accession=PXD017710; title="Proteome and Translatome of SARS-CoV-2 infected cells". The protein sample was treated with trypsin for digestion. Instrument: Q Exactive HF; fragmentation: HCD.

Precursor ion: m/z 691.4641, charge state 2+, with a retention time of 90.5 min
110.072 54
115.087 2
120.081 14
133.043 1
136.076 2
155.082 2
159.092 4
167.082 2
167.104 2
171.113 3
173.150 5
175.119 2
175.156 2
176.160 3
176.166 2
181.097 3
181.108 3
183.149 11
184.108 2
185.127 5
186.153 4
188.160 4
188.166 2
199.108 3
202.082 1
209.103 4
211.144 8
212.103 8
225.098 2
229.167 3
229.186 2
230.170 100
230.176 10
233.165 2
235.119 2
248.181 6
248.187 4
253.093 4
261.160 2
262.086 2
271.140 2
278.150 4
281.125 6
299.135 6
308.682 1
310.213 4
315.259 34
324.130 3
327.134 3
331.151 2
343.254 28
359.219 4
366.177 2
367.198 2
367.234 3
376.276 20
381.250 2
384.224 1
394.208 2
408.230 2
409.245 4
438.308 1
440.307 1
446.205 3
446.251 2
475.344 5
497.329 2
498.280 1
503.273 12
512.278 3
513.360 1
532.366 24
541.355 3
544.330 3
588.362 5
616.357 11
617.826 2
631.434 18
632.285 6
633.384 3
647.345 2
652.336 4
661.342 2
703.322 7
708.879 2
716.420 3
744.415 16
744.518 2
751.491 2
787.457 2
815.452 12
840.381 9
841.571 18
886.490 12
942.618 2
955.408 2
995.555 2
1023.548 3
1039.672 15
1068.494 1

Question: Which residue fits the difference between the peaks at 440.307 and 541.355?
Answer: The residue matching the gap of 101.048 is threonine (T), residue mass 101.048.

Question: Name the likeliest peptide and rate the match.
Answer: [TMT6plex]-IPTPIVGVK[TMT6plex]
Confidence: 0.99
Not ruled out: n/a

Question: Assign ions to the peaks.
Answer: tag ion 230.170, internal-PIV 310.213, a1 315.259, b1 343.254, internal-PIVG 367.234, y1 376.276, internal-PTPI 409.245, b2 440.307, y2 475.344, a3 513.360, y3 532.366, b3 541.355, y4 631.434, y5 744.518, b5 751.491, y6 841.571, y7 942.618, y8 1039.672

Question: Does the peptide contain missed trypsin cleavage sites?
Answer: No site was missed.

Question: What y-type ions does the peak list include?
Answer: y1, y2, y3, y4, y5, y6, y7 and y8.

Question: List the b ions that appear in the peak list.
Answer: b1, b2, b3 and b5.

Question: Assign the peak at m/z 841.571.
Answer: The peak at m/z 841.571 belongs to y6, i.e. the last 6 residues (PIVGVK), charge 1+.